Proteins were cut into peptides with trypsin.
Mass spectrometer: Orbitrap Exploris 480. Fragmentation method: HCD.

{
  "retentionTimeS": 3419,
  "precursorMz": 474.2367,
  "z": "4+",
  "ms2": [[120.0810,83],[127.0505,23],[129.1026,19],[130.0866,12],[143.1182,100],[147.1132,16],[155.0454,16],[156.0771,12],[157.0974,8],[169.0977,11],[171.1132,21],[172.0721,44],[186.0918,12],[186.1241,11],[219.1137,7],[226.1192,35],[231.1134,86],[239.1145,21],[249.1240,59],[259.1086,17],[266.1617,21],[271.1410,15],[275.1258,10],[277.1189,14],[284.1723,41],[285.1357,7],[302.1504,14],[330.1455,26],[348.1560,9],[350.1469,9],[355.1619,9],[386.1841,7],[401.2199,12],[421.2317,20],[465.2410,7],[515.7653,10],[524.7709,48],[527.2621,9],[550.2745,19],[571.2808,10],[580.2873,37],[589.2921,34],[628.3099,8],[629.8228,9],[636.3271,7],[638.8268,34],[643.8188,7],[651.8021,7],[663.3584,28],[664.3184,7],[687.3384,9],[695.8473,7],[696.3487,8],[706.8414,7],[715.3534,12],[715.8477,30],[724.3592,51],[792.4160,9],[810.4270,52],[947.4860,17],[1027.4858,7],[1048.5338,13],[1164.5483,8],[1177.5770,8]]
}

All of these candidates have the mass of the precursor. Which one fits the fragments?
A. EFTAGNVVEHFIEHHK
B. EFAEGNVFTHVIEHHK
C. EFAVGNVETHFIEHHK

Pick C, EFAVGNVETHFIEHHK. Totals of matched b and y ions: 8 for A, 7 for B and 16 for C.

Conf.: 99%
Fragment matches: [(120.08, "imm(F)"), (129.10, "y1-H2O"), (130.09, "y1-NH3"), (143.12, "AV-CO internal"), (147.11, "y1"), (157.10, "VG internal"), (171.11, "AV internal"), (172.07, "GN internal"), (219.11, "FA internal"), (239.11, "TH internal"), (249.12, "a2"), (259.11, "b2-H2O"), (266.16, "y2-H2O"), (271.14, "VGN internal"), (275.13, "HH internal"), (277.12, "b2"), (284.17, "y2"), (285.14, "HF internal"), (330.15, "b3-H2O"), (348.16, "b3"), (386.18, "THF internal"), (421.23, "y3"), (465.24, "y7-H2O++"), (515.77, "y8-H2O++"), (524.77, "y8++"), (527.26, "HFIE internal"), (550.27, "y4"), (580.29, "y9-H2O++"), (589.29, "y9++"), (629.82, "y10-H2O++"), (638.83, "y10++"), (663.36, "y5"), (664.32, "b12-NH3++"), (687.34, "y11-NH3++"), (695.85, "y11++"), (696.35, "y11++ 13C"), (715.35, "y12-H2O++"), (715.85, "y12-NH3++"), (724.36, "y12++"), (792.42, "y6-H2O"), (810.43, "y6"), (947.49, "y7"), (1048.53, "y8"), (1177.58, "y9")]